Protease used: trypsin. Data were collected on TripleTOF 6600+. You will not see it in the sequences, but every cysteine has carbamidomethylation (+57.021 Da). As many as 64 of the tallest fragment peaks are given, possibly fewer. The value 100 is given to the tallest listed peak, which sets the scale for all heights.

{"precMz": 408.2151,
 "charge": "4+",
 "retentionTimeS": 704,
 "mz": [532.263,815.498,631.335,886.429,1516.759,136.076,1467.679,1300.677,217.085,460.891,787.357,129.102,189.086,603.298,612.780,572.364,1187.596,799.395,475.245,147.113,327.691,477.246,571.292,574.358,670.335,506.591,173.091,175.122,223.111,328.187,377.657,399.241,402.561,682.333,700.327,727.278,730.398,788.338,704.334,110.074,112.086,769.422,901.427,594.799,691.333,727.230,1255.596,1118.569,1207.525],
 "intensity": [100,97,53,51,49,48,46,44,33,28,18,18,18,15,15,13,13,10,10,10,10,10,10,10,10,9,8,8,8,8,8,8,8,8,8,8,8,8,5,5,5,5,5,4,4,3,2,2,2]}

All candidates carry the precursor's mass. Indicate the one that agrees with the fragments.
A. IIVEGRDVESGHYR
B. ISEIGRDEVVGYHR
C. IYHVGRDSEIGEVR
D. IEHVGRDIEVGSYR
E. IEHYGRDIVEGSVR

B, that is, ISEIGRDEVVGYHR.

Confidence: 0.99
Peak identities: 175.122 y1 | 475.245 y3 | 532.263 y4 | 631.335 y5 | 730.398 y6 | 1187.596 y10 | 1300.677 y11 | 477.246 y12(3+) | 1516.759 y13 | 328.187 internal-EVV | 110.074 imm H | 112.086 imm R-NH3 | 136.076 imm Y